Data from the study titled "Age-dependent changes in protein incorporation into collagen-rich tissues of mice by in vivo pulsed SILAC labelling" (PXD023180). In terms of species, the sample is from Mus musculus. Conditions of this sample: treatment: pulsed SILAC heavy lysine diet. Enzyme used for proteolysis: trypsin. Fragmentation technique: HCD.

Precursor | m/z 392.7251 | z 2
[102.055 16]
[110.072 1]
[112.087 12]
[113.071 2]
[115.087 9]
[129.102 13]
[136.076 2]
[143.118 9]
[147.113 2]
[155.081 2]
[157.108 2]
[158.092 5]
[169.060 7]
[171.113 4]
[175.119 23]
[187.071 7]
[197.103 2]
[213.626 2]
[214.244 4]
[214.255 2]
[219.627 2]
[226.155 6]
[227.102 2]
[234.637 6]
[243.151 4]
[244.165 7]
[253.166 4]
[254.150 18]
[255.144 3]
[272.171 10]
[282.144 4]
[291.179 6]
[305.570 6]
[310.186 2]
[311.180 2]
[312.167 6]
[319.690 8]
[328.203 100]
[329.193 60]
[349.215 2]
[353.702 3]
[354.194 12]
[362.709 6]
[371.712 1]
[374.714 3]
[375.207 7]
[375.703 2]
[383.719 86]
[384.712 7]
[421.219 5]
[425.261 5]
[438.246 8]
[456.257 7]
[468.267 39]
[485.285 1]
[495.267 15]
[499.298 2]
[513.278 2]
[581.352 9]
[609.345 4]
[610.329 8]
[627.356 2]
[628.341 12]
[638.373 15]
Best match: EGIRGPR
Confidence: very likely
Mods: none | Molecular formula: C32H57N13O10 | Theoretical neutral mass: 783.4351 Da | Intensity explained: 76%
Fragment annotation: a_1 102.055, imm. R-NH3 112.087, int(GI-CO) 143.118, int(GP) 155.081, y_1-H2O 157.108, y_1-NH3 158.092, b_2-H2O 169.060, int(GI) 171.113, y_1 175.119, b_2 187.071, b_4-H2O++ 219.627, y_4-NH3++ 234.637, y_4++ 243.151, y_2-NH3 255.144, y_2 272.171, b_3-H2O 282.144, y_5-NH3++ 291.179, y_3-H2O 311.180, y_3-NH3 312.167, y_6-NH3++ 319.690, y_6++ 328.203, y_3 329.193, parent-H2O++ 383.719, b_4-H2O 438.246, b_4 456.257, y_4-NH3 468.267, a_5 485.285, b_5-H2O 495.267, b_5 513.278, y_5-NH3 581.352, b_6 610.329, y_6-NH3 638.373